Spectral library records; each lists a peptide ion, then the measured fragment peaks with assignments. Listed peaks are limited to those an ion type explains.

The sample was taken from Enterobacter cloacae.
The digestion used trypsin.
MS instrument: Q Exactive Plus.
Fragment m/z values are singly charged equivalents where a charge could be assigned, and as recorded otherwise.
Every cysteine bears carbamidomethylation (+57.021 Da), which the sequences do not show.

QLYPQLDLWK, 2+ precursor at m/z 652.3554
101.071	9	a1+
129.103	25	y1-H2O+
130.087	30	y1-NH3+
136.076	62	imm(Y)
147.113	23	y1+
159.092	14	imm(W)
214.155	30	a2+
224.140	17	b2-H2O+
242.150	22	b2+
333.193	10	y2+
387.202	9	b3-H2O+
405.215	13	b3+
454.229	18	internal PQLD
567.318	8	internal PQLDL
674.389	11	y5+
802.441	8	y6+
840.423	7	b7-H2O+
899.500	100	y7+
1062.563	24	y8+
Certainty: 0.99

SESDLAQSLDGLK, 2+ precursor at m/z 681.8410
101.072	14	imm(Q)
102.055	11	imm(E)
129.103	21	y1-H2O+
130.087	9	y1-NH3+
147.113	19	y1+
189.087	65	a2+
217.082	80	b2+
304.114	9	b3+
316.153	11	internal SDL
317.220	24	y3+
401.132	14	b4-H2O+
419.141	20	b4+
432.249	15	y4+
632.366	39	y6+
742.406	8	y7-H2O+
743.393	27	y7-NH3+
760.419	48	y7+
831.458	100	y8+
944.543	28	y9+
1059.569	14	y10+
1146.601	75	y11+
Certainty: 0.99

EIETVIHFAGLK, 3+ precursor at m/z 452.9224
102.056	25	a1+
110.072	18	imm(H)
120.081	12	imm(F)
129.066	25	internal AG
129.103	20	y1-H2O+
130.087	17	y1-NH3+
147.113	28	y1+
173.129	20	internal TV-CO
201.124	11	internal TV
213.087	21	internal ET-H2O
215.139	35	a2+
225.124	11	b2-H2O+
231.098	6	internal ET
243.134	4	b2+
251.151	6	internal IH
260.197	10	y2+
285.135	4	internal HF
312.156	9	internal ETV-H2O
317.219	6	y3+
330.167	5	internal ETV
388.255	15	y4+
535.325	37	y5+
672.384	100	y6+
785.467	67	y7+
884.535	21	y8+
985.585	17	y9+
1096.617	35	y10-H2O+
1114.624	8	y10+
Certainty: 0.99

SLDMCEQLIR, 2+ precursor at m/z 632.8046
101.072	2	imm(Q)
104.053	4	imm(M)
133.043	4	imm(C(cam))
158.093	1	y1-NH3+
173.129	100	a2+
175.119	21	y1+
201.124	31	b2+
219.080	7	internal DM-CO
229.119	4	internal LD
247.075	2	internal DM
288.204	9	y2+
290.080	2	internal CE
292.078	2	internal MC
316.152	37	b3+
371.193	2	internal EQL
401.288	8	y3+
407.107	2	internal DMC
418.140	2	internal CEQ
529.347	14	y4+
531.223	2	internal CEQL
640.377	2	y5-H2O+
658.390	23	y5+
801.395	2	y6-NH3+
818.421	60	y6+
949.462	42	y7+
1046.470	7	y8-H2O+
1064.489	98	y8+
Certainty: 0.99

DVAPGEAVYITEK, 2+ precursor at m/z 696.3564
102.055	4	imm(E)
127.087	5	internal PG-CO
129.103	4	y1-H2O+
136.076	2	imm(Y)
141.102	3	internal AP-CO
147.113	5	y1+
155.082	12	internal PG
169.097	3	internal AP
187.108	31	a2+
213.087	3	internal TE-H2O
215.103	42	b2+
231.097	3	internal TE
276.154	2	y2+
284.125	13	internal PGE
286.140	6	b3+
355.162	13	internal APGE
377.203	9	y3+
454.230	7	internal PGEAV
490.289	5	y4+
617.294	7	internal PGEAVY
653.351	18	y5+
687.353	4	p-H2O++
752.420	9	y6+
823.457	14	y7+
952.498	9	y8+
1009.520	27	y9+
1088.563	4	y10-H2O+
1106.574	100	y10+
1177.605	14	y11+
Certainty: 0.99